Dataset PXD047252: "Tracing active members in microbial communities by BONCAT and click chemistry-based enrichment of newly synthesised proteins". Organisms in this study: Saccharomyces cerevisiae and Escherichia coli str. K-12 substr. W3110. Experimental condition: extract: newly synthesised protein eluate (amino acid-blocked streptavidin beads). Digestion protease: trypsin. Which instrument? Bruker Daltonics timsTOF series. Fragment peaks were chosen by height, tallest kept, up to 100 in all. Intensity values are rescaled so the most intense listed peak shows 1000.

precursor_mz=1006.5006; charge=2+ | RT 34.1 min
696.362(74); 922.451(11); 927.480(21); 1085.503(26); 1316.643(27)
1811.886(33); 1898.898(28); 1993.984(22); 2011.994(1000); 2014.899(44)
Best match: IPVEEQPEYPGNLELER
Conf.: 90%
Elemental formula: C89H138N22O31
Calculated mass: 2010.9898 Da
Precursor mass error: -1.6 ppm
Cleavages seen: 4 of 16
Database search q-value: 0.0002
Protein: Pyruvate dehydrogenase E1 component (aceE, P0AFG9)
Residues: 64-80
Species: Escherichia coli
Termini: one end was not made by the enzyme
Order not fixed by the main ion series: P2-Q6, P7-E8, P10-R17
Fragment matches: 696.362 b6, 922.451 b8, 927.480 y8, 1085.503 b9, 1316.643 y11, 1898.898 y16, 2011.994 p